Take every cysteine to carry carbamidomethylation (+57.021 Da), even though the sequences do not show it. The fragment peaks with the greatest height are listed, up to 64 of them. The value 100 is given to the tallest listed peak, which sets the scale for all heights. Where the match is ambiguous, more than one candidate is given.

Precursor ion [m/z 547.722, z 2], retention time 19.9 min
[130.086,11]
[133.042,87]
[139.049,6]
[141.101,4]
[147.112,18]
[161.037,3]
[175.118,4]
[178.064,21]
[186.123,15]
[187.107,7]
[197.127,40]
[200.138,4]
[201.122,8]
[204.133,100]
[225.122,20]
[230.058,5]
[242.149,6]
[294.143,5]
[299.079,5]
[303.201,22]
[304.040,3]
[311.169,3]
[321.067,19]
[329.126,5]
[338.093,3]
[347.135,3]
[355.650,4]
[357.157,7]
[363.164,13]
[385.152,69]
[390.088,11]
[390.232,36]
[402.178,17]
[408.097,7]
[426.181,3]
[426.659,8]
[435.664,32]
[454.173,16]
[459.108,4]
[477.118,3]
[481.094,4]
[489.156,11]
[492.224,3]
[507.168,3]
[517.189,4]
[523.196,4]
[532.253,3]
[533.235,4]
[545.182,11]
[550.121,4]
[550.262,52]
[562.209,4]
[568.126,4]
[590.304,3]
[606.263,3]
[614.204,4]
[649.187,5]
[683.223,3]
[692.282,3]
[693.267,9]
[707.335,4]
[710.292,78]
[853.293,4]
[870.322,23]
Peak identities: y1 +K = 147.112, y2 +G = 204.133, y3 +V = 303.201, y4 +S = 390.232, y5 +C = 550.262, y6 +C = 710.292, y6^2 = 355.650, y7 +C = 870.322, y7^2 = 435.664, b2 +[-17.0265]-QL = 225.122, b3 +C = 385.152, b4 +C = 545.182, y1-NH3 = 130.086, y2-H2O = 186.123, y2-NH3 = 187.107, y5-H2O = 532.253, y5-NH3 = 533.235, y6-H2O = 692.282, y6-NH3 = 693.267, y6-NH3^2 = 347.135, y7-NH3 = 853.293, y7-H2O^2 = 426.659, a2 = 197.127, a3 = 357.157, a4 = 517.189, internal CC = 321.067, internal CCS-H2O = 390.088, internal CCS = 408.097, internal CCC = 481.094, internal CCSV = 507.168, internal CCCS = 568.126, imm. C(cam) = 133.042
Possible identities: {"[-17.0265]-QLCCCSVGK": "99%"}
Mods: cyclisation to pyroglutamate on the N-terminus | Monoisotopic mass: 1093.4355 Da | Matched intensity: 79% | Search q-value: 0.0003

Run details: The sample analysed here came from Homo sapiens. Sample conditions: strain: HEK293T; material: recombinant protein purified from conditioned medium; genotype: wild type; protein: LTBP1. Digestion of the proteins employed trypsin. Note that the data were acquired on Q Exactive with HCD fragmentation.